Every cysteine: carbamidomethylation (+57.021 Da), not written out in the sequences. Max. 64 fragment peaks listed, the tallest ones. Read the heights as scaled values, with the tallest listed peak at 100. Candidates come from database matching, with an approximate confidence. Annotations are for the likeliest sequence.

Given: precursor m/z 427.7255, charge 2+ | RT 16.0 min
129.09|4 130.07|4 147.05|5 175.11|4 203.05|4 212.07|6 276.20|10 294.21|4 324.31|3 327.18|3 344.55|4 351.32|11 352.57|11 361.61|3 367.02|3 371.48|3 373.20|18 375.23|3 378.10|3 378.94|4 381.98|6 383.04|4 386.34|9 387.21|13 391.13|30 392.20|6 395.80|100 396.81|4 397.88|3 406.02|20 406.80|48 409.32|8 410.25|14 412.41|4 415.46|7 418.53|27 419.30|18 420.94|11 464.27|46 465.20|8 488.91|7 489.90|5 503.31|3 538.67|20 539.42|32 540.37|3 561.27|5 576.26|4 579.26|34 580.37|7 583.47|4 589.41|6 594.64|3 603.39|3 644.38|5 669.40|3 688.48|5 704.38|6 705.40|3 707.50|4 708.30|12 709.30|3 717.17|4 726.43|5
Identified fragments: {"147.05": "y1", "294.21": "y2", "351.32": "y3", "464.27": "y4", "579.26": "y5", "391.13": "b3", "708.30": "b6", "129.09": "y1-H2O", "373.20": "b3-H2O", "276.20": "b2 or y2-H2O", "418.53": "precursor-H2O++", "392.20": "b3 13C", "465.20": "y4 13C", "580.37": "y5 13C", "709.30": "b6 13C"}
Leading candidate: M[+15.9949]KDLGFK
Match confidence: 0.99
Mass error: -0.4 ppm; Bonds covered: 5 of 6; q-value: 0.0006; Measured neutral mass: 853.436 Da; Stretches of unproven order: M1-K2

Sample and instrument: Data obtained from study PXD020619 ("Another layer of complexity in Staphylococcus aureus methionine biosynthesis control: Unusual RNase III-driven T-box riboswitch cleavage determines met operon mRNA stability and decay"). The origin of the sample is Staphylococcus aureus subsp. aureus str. Newman. The sample: strain: Newman; material: cells; medium: chemically defined medium without methionine; treatment: methionine addition after methionine deprivation; dose: 10 mM methionine; time: 240 min after methionine addition; method: Orbitrap Elite, label-free. Proteins were subjected to digestion with trypsin. Acquired with CID fragmentation. The fragment scans are low resolution (about ±0.5 m/z).